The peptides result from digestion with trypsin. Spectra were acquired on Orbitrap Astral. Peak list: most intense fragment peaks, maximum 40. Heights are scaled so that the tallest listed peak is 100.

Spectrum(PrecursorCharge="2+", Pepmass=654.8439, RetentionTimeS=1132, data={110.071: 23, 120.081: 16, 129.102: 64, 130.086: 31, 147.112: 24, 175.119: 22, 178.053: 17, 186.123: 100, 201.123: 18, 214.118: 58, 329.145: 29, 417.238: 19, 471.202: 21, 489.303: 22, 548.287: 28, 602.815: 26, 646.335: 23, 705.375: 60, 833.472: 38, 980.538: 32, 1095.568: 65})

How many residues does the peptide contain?
Number of residues: 12.

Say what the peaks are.
F immonium: 120.081
y1-H2O: 129.102
y1-NH3: 130.086
y1: 147.112
a2: 186.123
int SL: 201.123
b2: 214.118
b3: 329.145
y8²⁺: 417.238
y5: 489.303
y10²⁺: 548.287
p-NH3²⁺: 646.335
y7: 705.375
y8: 833.472
y9: 980.538
y10: 1095.568

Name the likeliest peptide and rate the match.
NVDFKTDAASLK (99%)

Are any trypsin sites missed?
1, after K5.

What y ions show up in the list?
y1, y5, y7, y8, y9 and y10.

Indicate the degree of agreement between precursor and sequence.
Computed m/z 654.8433, giving +0.9 ppm error.

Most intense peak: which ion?
The peak at m/z 186.123 is the ion a2, which here means the first 2 residues (NV), charge 1+, minus CO.